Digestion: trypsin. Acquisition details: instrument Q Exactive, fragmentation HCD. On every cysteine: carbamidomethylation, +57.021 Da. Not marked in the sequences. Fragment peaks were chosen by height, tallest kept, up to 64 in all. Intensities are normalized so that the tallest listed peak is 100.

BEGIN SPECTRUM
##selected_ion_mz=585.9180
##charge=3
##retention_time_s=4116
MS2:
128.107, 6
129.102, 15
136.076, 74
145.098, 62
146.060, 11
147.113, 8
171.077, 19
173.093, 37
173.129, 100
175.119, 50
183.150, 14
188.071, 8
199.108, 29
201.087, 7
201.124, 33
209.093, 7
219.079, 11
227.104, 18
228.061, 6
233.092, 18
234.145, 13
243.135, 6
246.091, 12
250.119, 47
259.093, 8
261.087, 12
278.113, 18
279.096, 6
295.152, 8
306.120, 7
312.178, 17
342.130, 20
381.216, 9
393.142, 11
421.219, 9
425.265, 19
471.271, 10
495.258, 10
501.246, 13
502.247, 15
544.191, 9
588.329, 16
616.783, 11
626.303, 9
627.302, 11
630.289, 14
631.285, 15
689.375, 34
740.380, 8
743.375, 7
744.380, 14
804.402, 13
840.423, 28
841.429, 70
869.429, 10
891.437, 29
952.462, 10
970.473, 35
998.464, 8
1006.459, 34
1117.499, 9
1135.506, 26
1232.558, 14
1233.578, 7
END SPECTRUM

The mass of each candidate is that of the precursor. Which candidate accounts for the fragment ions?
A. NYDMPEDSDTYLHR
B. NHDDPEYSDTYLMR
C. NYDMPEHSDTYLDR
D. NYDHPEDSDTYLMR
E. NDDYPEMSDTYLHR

A fits best.

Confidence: secure, 99%
Peaks accounted for: {"Y immonium": 136.08, "y1": 175.12, "a2": 250.12, "b2-17": 261.09, "b2": 278.11, "y2-17": 295.15, "y2": 312.18, "PED internal": 342.13, "b3": 393.14, "y3": 425.27, "PEDSD internal": 544.19, "y4": 588.33, "y10^2": 616.78, "y5": 689.38, "y6": 804.40, "y7": 891.44, "y8": 1006.46, "y9-18": 1117.50, "y9": 1135.51, "y10": 1232.56}